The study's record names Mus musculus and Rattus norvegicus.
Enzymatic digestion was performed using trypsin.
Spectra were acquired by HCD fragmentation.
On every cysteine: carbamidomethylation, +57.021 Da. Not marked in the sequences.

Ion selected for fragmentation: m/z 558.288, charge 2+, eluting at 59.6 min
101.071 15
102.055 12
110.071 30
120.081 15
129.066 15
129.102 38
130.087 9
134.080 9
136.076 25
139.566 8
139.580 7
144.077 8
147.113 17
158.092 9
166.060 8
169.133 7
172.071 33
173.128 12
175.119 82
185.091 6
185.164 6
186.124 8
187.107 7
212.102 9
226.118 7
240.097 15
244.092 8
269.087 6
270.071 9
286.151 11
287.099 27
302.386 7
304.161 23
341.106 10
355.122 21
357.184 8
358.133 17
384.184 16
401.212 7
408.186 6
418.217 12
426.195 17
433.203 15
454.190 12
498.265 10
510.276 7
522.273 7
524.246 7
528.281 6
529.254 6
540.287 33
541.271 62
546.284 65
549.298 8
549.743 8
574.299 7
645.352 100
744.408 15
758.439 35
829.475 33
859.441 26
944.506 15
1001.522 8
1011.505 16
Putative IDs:
  NGDALVLEER, 0.99
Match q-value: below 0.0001; Stretches of unproven order: none
Labelled peaks: 175.119 [y1], 304.161 [y2], 433.203 [y3], 546.284 [y4], 645.352 [y5], 758.439 [y6], 829.475 [y7], 944.506 [y8], 1001.522 [y9], 172.071 [b2], 287.099 [b3], 358.133 [b4], 158.092 [y1-NH3], 286.151 [y2-H2O], 528.281 [y4-H2O], 529.254 [y4-NH3], 269.087 [b3-H2O], 270.071 [b3-NH3], 341.106 [b4-NH3], 454.190 [b5-NH3], 144.077 [a2], 244.092 [internal GDA], 102.055 [E immonium]